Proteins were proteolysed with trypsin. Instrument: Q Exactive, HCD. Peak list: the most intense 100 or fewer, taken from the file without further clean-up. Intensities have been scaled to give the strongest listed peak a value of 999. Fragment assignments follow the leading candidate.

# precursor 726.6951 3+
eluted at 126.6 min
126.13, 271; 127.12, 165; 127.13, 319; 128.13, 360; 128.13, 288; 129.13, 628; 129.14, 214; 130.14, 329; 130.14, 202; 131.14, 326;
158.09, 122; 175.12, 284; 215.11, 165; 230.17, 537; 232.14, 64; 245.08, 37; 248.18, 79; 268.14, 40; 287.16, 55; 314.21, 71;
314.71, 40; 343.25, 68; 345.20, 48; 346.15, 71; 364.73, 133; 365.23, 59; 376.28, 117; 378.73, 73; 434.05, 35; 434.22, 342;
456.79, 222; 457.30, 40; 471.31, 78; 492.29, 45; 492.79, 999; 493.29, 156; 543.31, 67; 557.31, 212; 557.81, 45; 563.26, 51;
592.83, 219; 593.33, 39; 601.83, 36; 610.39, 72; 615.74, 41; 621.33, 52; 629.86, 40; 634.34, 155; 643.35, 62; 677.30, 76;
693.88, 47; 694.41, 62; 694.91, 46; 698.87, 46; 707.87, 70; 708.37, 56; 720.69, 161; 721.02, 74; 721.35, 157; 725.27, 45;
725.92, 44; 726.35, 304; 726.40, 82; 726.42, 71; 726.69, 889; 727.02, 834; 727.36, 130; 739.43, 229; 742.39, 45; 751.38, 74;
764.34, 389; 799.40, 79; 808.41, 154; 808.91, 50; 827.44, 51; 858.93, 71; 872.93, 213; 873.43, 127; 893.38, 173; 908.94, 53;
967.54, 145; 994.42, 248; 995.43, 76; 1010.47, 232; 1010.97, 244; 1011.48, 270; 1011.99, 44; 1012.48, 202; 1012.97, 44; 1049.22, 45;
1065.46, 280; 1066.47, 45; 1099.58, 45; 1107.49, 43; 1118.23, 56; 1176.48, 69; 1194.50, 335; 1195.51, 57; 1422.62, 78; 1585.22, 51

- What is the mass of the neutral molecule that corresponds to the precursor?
  The calculation (m/z − 1.00728) × 3 returns 2177.063 Da.

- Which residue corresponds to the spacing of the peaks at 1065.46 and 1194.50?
  The peaks are 129.04 apart, matching glutamate (E) with residue mass 129.04.

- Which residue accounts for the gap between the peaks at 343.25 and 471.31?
  They sit 128.06 apart, and that matches glutamine (Q) (residue mass 128.06).

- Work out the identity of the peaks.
  492.79,b6++
726.69,precursor+++
727.02,precursor+++ iso1
129.13,tag reporter
230.17,whole tag
764.34,y7
128.13,tag reporter
434.22,y4
1194.50,y11
130.14,tag reporter
131.14,tag reporter
127.13,tag reporter
128.13,tag reporter
175.12,y1
1065.46,y10
126.13,tag reporter
994.42,y9
739.43,b4-NH3
592.83,b8++
129.14,tag reporter
872.93,b13++
557.31,b7++
130.14,tag reporter
893.38,y8
127.12,tag reporter
215.11,y2-NH3
720.69,precursor-H2O+++
721.35,precursor-H2O+++ iso2
493.29,b6++ iso1
634.34,b9-H2O++
808.41,b12++
967.54,b6-NH3
727.36,precursor+++ iso2
873.43,b13++ iso1
158.09,y1-NH3
799.40,b12-H2O++
471.31,b2
1422.62,y13
677.30,y6
995.43,y9 iso1
721.02,precursor-H2O+++ iso1
751.38,b11++
378.73,b4++
610.39,b3-NH3
314.21,b3++
346.15,y3-NH3
707.87,b10++
1176.48,y11-H2O
343.25,b1
232.14,y2
643.35,b9++
1195.51,y11 iso1
708.37,b10++ iso1
563.26,y5
808.91,b12++ iso1
698.87,b10-H2O++
1066.47,y10 iso1
557.81,b7++ iso1
314.71,b3++ iso1
593.33,b8++ iso1
245.08,internal DE

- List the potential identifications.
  {"[TMT6plex]-LQRELDEATESNEAMGR": "confident"}

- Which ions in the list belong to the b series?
  b1, b2, b3, b4, b6, b7, b8, b9, b10, b11, b12 and b13.

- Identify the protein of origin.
  Myosin-11 (MYH11, P35749), residues 1903 to 1919.

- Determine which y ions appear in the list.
  y1, y2, y4, y5, y6, y7, y8, y9, y10, y11 and y13.

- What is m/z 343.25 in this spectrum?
  That's b1 at m/z 343.25, in other words the first residue (L), charge 1+.